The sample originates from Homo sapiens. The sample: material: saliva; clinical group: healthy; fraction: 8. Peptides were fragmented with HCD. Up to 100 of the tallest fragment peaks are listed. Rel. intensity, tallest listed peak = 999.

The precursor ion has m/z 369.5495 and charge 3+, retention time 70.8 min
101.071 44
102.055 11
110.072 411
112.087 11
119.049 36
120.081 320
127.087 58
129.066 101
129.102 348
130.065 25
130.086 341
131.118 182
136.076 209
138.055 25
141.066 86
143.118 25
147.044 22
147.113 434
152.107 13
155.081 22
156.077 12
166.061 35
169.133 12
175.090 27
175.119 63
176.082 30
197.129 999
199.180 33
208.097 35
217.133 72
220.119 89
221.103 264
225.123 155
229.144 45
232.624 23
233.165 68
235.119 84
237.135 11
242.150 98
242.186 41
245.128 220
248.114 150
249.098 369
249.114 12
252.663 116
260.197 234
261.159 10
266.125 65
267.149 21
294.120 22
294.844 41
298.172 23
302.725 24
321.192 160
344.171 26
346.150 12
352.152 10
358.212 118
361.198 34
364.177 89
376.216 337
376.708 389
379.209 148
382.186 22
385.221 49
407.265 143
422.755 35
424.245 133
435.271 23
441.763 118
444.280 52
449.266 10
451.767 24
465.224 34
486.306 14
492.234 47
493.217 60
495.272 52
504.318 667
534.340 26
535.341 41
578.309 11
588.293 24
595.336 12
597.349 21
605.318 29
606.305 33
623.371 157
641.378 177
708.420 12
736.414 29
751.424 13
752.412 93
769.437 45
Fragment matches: 147.113 [y1 +K] | 260.197 [y2 +I] | 407.265 [y3 +F] | 504.318 [y4 +P] | 252.663 [y4²⁺] | 641.378 [y5 +H] | 321.192 [y5²⁺] | 769.437 [y6 +Q] | 385.221 [y6²⁺] | 441.763 [y7²⁺ +L] | 294.844 [y7³⁺] | 225.123 [b2 +(-17.03)-QL] | 129.102 [y1-H2O] | 130.086 [y1-NH3] | 242.186 [y2-H2O] | 486.306 [y4-H2O] | 752.412 [y6-NH3] | 376.708 [y6-NH3²⁺] | 208.097 [b2-NH3] | 197.129 [a2] | 217.133 [internal PF-CO] | 233.165 [internal FI-CO] | 235.119 [internal HP] | 242.150 [internal LQ] | 245.128 [internal PF] | 261.159 [internal FI] | 266.125 [internal QH] | 358.212 [internal PFI] | 379.209 [internal LQH] | 382.186 [internal HPF] | 495.272 [internal HPFI] | 101.071 [Imm-Q] | 110.072 [Imm-H] | 120.081 [Imm-F]
Assignment: (-17.03)-QLLQHPFIK (very strong, 99%)
Modifications: cyclisation to pyroglutamate on the N-terminus | Elemental formula: C54H83N13O12 | Calculated mass: 1105.6284 Da | Precursor error: -1.6 ppm | Matched intensity: 65% | Species: Homo sapiens | Order not fixed by the main ion series: Q1-L2